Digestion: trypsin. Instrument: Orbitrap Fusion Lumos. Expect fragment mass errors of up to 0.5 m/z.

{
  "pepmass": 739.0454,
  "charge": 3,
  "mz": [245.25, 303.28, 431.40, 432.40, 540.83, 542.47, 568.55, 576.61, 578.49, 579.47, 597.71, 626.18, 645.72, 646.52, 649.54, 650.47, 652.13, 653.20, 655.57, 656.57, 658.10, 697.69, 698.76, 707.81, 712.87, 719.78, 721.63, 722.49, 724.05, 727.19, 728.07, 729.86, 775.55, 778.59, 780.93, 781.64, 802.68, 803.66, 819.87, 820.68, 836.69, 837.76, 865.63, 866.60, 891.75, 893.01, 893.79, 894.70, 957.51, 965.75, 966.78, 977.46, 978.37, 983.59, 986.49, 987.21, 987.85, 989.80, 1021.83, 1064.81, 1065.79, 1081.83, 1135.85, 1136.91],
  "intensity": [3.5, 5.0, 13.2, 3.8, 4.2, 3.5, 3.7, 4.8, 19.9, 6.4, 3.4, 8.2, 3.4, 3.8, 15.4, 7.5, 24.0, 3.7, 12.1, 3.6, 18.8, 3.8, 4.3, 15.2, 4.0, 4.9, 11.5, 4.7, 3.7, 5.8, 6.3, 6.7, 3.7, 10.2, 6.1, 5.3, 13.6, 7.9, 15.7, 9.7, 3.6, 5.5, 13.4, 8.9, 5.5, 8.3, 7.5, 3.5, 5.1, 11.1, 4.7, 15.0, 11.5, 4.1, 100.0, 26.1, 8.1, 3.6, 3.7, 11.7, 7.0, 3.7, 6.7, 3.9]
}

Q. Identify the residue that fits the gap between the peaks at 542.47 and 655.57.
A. The step is 113.10; leucine or isoleucine (L/I) has residue mass 113.08 and matches it.

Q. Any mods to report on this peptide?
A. No reportable modification.

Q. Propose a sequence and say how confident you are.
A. MLPSLLFYVASQSEAFQQR [99%]

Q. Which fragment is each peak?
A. y2 at 303.28, y3 at 431.40, y4 at 578.49, y5 at 649.54, y6 at 778.59, y7 at 865.63, y10^2 at 576.61, y11^2 at 626.18, y12^2 at 707.81, y14^2 at 837.76, y17^2 at 986.49, b2 at 245.25, b5 at 542.47, b6 at 655.57, b7 at 802.68, b8 at 965.75, b9 at 1064.81, b10 at 1135.85, b10^2 at 568.55, b15^2 at 819.87, b16^2 at 893.01, y3 iso1 at 432.40, y4 iso1 at 579.47, y5 iso1 at 650.47, b6 iso1 at 656.57, b7 iso1 at 803.66, y7 iso1 at 866.60, b8 iso1 at 966.78, b9 iso1 at 1065.79, b10 iso1 at 1136.91

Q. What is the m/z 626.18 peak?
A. It is y11^2 at m/z 626.18: the last 11 residues (VASQSEAFQQR), charge 2+.

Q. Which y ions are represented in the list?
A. y2, y3, y4, y5, y6, y7, y10, y11, y12, y14 and y17.

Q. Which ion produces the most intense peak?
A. The signal at m/z 986.49 corresponds to y17^2, namely the last 17 residues (PSLLFYVASQSEAFQQR), charge 2+.